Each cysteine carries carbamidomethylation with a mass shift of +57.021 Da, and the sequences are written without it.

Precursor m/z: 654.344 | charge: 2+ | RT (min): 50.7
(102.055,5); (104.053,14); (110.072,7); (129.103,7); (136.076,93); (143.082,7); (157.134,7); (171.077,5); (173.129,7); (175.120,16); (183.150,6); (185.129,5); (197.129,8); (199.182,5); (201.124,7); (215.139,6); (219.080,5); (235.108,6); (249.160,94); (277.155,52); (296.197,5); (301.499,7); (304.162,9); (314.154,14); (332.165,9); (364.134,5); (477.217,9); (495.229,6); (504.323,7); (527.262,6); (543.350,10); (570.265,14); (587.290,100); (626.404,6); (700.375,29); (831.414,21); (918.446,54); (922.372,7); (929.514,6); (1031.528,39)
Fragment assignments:
imm. M: 104.053
imm. Y: 136.076
internal LS-CO: 173.129
y1: 175.120
internal LS: 201.124
internal SM: 219.080
a2: 249.160
b2: 277.155
internal LSM-H2O: 314.154
internal LSM: 332.165
y5-NH3: 570.265
y5: 587.290
y6: 700.375
y7: 831.414
y8: 918.446
y9: 1031.528
Best match: YLLSMLPSNNR
Confidence in the match: confident
Other candidates: none
Molecular formula: C57H94N16O17S | Calculated mass: 1306.6704 Da | Backbone bonds with an ion: 6 of 10 | Protein: Acyl-CoA carboxylase subunit beta (OGH68_26200, A0ABY6IC74) | Protein positions: 253-263 | Measured neutral mass: 1306.673 Da

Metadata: organism=Streptomyces peucetius subsp. caesius. The enzyme used for digestion was trypsin. Instrument: Q Exactive HF, HCD.